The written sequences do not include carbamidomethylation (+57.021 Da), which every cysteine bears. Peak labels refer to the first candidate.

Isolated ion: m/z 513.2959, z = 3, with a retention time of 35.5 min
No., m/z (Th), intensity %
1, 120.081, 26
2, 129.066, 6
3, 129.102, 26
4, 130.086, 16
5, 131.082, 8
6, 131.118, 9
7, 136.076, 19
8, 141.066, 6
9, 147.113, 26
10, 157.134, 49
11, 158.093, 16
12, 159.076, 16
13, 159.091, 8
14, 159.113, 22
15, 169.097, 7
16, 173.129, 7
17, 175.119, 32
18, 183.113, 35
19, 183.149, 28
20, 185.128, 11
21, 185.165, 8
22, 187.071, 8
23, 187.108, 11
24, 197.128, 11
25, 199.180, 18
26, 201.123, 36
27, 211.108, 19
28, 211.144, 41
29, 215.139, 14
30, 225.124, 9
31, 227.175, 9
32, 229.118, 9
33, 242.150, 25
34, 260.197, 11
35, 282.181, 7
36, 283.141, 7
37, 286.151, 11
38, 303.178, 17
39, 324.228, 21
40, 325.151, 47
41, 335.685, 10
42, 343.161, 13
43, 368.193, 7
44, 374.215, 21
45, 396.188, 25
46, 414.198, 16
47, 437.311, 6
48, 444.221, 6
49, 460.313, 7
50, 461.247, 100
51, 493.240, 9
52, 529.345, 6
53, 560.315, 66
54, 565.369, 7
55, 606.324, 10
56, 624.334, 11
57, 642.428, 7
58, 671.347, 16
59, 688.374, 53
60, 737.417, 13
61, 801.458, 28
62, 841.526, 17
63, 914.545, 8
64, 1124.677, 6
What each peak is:
y(1): 175.119
y(3): 303.178
y(4): 374.215
y(5): 461.247
y(6): 560.315
y(7): 688.374
y(8): 801.458
y(9): 914.545
y(11): 1124.677
b(2): 229.118
b(3): 343.161
b(4): 414.198
b(6): 624.334
b(7): 737.417
y(1)-17: 158.093
y(3)-17: 286.151
y(5)-17: 444.221
y(7)-17: 671.347
y(7)-18(2+): 335.685
b(2)-18: 211.108
b(3)-18: 325.151
b(4)-18: 396.188
b(5)-18: 493.240
b(6)-18: 606.324
a(2): 201.123
int(AG): 129.066
int(SA-28): 131.082
int(SA-18): 141.066
int(SA): 159.076
int(VS-28): 159.113
int(AP): 169.097
int(PL-28): 183.149
int(VS): 187.108
int(LI-28): 199.180
int(PL): 211.144
int(LI): 227.175
int(LQ): 242.150
int(APL): 282.181
int(NAP): 283.141
int(PLI): 324.228
int(PLIL): 437.311
int(PLILQ): 565.369
Best candidate: EVNAPLILQVSAGAR
Conf.: secure, 99%
Precursor mass error: +2.3 ppm
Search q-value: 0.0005
Precursor neutral mass: 1536.866 Da

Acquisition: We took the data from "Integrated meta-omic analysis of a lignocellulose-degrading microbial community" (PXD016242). Sample conditions: organism: SEM1b microbial consortium (Ruminiclostridium thermocellum, Coprothermobacter proteolyticus, Methanothermobacter thermautotrophicus and others); material: cells from culture; medium: spruce cellulose medium; time: 13 h. Enzyme: trypsin. Fragmentation was carried out by HCD, with Q Exactive as the instrument.